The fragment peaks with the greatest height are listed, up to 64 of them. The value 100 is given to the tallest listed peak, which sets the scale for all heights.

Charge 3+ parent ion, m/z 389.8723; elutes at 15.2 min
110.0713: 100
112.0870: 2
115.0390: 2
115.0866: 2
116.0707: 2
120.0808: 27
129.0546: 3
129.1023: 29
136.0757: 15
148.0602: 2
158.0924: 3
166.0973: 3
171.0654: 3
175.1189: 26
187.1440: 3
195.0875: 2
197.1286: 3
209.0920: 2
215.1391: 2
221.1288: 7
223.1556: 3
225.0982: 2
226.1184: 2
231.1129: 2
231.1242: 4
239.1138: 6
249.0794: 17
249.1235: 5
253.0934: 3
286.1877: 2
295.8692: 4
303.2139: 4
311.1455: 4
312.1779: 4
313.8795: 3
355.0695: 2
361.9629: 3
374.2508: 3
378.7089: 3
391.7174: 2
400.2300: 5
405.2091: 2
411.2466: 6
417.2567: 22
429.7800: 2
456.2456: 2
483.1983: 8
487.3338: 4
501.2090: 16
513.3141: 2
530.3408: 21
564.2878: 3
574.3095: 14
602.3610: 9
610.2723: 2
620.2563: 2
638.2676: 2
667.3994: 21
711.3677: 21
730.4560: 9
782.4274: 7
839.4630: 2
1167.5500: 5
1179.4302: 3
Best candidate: HTFDHINKR, probability 99%
Elemental formula: C51H78N18O14 | Monoisotopic mass: 1166.5945 Da | Precursor error: +0.5 ppm | Backbone bonds with an ion: 7 of 8 | Source protein: E3 ubiquitin-protein ligase UBR3 (UBR3, Q6ZT12) | Neutral mass: 1166.595 Da
Ions assigned: 110.0713 -> immonium H, 112.0870 -> immonium R-NH3, 120.0808 -> immonium F, 158.0924 -> y_1-NH3, 175.1189 -> y_1, 221.1288 -> int TF-CO, 225.0982 -> int DH-CO, 231.1129 -> int TF-H2O, 239.1138 -> b_2, 249.1235 -> int TF, 253.0934 -> int DH, 286.1877 -> y_2-NH3, 303.2139 -> y_2, 391.7174 -> y_6++, 400.2300 -> y_3-NH3, 417.2567 -> y_3, 456.2456 -> y_7-H2O++, 483.1983 -> b_4-H2O, 501.2090 -> b_4, 513.3141 -> y_4-NH3, 530.3408 -> y_4, 610.2723 -> a_5, 620.2563 -> b_5-H2O, 638.2676 -> b_5, 667.3994 -> y_5, 782.4274 -> y_6
Looks chimeric with: FYKKDLAKR, charge 3, m/z 390.23; its peaks: 374.2508 -> y_3, 487.3338 -> y_4, 602.3610 -> y_5, 730.4560 -> y_6

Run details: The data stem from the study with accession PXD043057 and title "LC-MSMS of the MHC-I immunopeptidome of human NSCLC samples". Taxonomy: Homo sapiens. Proteogenomic study of the MHC class I immunopeptidome of primary non-small cell lung cancer tumors, using sample-specific RNA-seq databases to identify MHC I-associated peptides and classify them as mutated or unmutated tumor antigens. All runs are tumor samples from individual patients, some injected twice, with no treatment or control groups. Sample details: material: lung tumor tissue; clinical group: non-small cell lung carcinoma; extract: MHC class I immunoprecipitation (W6/32), eluted peptides. Digestion protocol: none (no protease). Analysis was carried out on orbitrap.